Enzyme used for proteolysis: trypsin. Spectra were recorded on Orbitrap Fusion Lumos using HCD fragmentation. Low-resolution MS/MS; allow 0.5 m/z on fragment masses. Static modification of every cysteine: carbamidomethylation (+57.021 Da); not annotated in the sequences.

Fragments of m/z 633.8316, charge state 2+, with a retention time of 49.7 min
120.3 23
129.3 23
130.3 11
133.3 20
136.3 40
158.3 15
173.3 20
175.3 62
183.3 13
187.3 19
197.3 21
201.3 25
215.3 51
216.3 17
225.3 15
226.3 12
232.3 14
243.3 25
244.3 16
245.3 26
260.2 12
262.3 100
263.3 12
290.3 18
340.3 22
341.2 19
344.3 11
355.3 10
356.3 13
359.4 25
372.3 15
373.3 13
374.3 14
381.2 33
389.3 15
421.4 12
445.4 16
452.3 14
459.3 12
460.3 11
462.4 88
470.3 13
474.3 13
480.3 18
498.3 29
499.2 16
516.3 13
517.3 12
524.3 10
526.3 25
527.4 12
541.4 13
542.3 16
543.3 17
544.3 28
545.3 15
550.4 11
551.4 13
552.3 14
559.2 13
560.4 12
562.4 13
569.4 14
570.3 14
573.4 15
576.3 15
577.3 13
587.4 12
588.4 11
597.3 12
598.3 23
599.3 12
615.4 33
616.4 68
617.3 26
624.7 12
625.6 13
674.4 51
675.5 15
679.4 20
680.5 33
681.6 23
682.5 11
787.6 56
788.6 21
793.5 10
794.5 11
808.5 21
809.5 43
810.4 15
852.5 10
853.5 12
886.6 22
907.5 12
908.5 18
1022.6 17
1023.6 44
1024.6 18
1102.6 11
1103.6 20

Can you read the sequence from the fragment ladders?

In neutral form, the 2+ precursor at m/z 633.8316 has a mass of 1265.649 Da.

y series | from C-terminus | start H2O + H+ (19.018):
y1 175.3: +156.3 = R
y3 359.4: +184.1 = a gap, perhaps A + L/I, or P + S
y4 474.3: +114.9 = D
y5 573.4: +99.1 = V
y6 674.4: +101.0 = T
y7 787.6: +113.2 = L/I
y8 886.6: +99.0 = V
y10 1103.6: +217.0 = a gap, perhaps C(+57.02) + G
Remaining mass between the last y ion and MH+: 163.1 = Y

With a proton (1.007) as the starting point, the b ladder from the N-terminus reads:
b? 381.2: +380.2 = residues left unassigned
b? 480.3: +99.1 = V
b? 793.5: +313.2 = residues left unassigned
b? 908.5: +115.0 = D
(MH+ - H2O) less the final b ion: 340.1 = residues left unassigned

Combined: Y(217.0 Da)VLTVD(184.1 Da)R. These steps give only the mass of each gap. L = Leu or Ile.

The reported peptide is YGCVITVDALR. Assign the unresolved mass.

Gap 217.0 -> GC(cam) (217.052)
Gap 184.1 -> AL (184.121)
The whole peptide comes to 1265.644 Da, against 1265.649 measured.

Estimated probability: 99%
Fragment annotation:
* 175.3 = y1
* 359.4 = y3
* 381.2 = b3
* 452.3 = a4
* 474.3 = y4
* 480.3 = b4
* 573.4 = y5
* 674.4 = y6
* 675.5 = y6 iso1
* 787.6 = y7
* 788.6 = y7 iso1
* 793.5 = b7
* 886.6 = y8
* 908.5 = b8
* 1103.6 = y10